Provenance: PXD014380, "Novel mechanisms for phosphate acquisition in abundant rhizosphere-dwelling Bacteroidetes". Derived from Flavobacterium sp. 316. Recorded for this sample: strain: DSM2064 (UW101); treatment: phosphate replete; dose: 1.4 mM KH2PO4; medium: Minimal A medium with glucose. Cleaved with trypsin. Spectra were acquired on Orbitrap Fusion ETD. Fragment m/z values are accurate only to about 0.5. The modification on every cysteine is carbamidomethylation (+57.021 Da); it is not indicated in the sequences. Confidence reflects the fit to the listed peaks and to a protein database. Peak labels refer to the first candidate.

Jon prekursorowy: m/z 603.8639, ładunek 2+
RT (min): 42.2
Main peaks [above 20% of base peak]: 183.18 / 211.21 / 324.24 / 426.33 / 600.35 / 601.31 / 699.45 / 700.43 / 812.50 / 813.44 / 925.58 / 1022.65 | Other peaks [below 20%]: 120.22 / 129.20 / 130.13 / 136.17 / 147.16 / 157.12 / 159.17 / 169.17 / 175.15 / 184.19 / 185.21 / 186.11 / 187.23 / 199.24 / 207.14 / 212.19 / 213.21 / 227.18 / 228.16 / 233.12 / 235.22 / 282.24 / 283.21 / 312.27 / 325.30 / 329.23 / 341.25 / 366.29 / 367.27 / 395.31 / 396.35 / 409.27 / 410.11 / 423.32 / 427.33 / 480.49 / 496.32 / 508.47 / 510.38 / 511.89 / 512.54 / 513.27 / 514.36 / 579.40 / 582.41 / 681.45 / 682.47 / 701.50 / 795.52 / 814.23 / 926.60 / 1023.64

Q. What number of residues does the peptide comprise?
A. Number of residues: 12.

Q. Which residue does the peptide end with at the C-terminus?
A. Arginine (R)

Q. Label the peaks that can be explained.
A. y8 at 812.50; y7 at 699.45; y6 at 600.35; y8 13C at 813.44; y9 at 925.58; y7 13C at 700.43; y10 at 1022.65; y6 13C at 601.31; y4 at 426.33; y5 at 513.27; y10^2+ at 511.89; y1-18 or a2 at 157.12; b4 at 395.31; y9 13C at 926.60; b2 at 185.21; b3 at 282.24; y10 13C at 1023.64; y4-17 at 409.27; a4 at 367.27; a5 at 480.49; y1 at 175.15; y5 13C at 514.36; b5 at 508.47; b4 13C at 396.35; y4 13C at 427.33; y4-17 13C at 410.11; y5-17 at 496.32; y3 at 329.23; y3-17 at 312.27; y6-18 at 582.41; y7-18 at 681.45; y8-17 at 795.52

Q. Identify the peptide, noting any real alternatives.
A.
1) LAPLIVSSPGPR (99%)